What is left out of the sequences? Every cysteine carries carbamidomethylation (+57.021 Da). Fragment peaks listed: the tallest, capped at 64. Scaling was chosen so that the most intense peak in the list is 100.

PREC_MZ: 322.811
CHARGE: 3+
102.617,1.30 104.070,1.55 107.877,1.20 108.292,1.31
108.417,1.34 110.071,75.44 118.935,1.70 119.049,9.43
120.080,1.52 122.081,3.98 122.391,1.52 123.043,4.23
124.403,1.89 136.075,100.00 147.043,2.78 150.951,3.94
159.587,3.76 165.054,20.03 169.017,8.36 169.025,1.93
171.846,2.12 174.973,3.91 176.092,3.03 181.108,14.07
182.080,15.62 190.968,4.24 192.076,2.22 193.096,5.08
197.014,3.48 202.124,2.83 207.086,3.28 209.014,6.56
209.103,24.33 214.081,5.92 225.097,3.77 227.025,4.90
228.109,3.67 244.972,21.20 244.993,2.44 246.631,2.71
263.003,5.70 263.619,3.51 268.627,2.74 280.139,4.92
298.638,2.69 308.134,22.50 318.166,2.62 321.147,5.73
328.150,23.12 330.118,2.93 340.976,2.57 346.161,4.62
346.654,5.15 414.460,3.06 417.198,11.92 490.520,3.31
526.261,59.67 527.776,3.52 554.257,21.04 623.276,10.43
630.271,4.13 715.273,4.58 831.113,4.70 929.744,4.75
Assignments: 182.080 y1 +Y, 209.103 b2 +HA, 346.161 b3 +H, 417.198 b4 +A, 554.257 b5 +H, 321.147 b6^2 +S, 328.150 b3-H2O, 268.627 b5-H2O^2, 623.276 b6-H2O, 181.108 a2, 318.166 a3, 526.261 a5, 207.086 int. HS-H2O, 225.097 int. HS, 280.139 int. AHA, 110.071 immonium H, 136.075 immonium Y
Plausible peptides:
1. HAHAHSSGY, probability 0.99
Elemental formula: C41H55N15O13
Monoisotopic mass: 965.4104 Da
Backbone bonds with an ion: 6 of 8

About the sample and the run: Recorded for this sample: organism: Homo sapiens infected with Mycobacterium bovis BCG; strain: THP-1; material: macrophage-like cells (PMA-differentiated); treatment: infection with BCG-GFP; extract: HLA class I-bound peptides (W6/32 immunoprecipitation); fraction: pooled odd HPLC fractions. Take into account that no protease digestion was applied to these peptides. Acquisition instrument: Orbitrap Fusion Lumos.